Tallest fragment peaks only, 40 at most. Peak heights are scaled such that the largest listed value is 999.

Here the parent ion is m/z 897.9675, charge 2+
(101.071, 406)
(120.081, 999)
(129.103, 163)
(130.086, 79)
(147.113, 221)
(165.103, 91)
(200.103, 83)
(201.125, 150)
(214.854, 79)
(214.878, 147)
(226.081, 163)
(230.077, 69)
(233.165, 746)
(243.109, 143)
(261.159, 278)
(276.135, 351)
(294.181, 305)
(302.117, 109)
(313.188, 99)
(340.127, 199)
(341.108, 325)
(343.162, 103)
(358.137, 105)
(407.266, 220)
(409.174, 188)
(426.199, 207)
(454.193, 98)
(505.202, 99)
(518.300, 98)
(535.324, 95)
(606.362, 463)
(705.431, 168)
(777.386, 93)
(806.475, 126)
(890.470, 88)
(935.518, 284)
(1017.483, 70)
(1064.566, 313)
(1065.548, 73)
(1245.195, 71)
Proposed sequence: IFQNDIEETVAQLFK
Confidence in the match: 99%
Modifications: none
Chemical formula: C82H127N19O26
Error: +0.3 ppm
Matched intensity: 75%
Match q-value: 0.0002
Residues the ladder does not order: I1-F2, Q3-I6
Identified fragments:
  120.081 imm(F)
  233.165 a2
  606.362 y5
  101.071 imm(Q)
  276.135 FQ internal
  1064.566 y9
  294.181 y2
  935.518 y8
  261.159 b2
  147.113 y1
  407.266 y3
  705.431 y6
  129.103 y1-H2O
  201.125 TV internal
  243.109 QN internal
  806.475 y7
  358.137 QND internal
  343.162 NDI internal
  505.202 FQND internal
  313.188 AQL internal
  518.300 y4-NH3
  535.324 y4
  200.103 AQ internal
  130.086 y1-NH3
  230.077 ND internal

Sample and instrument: Cleaved with trypsin. Spectra from Q Exactive HF.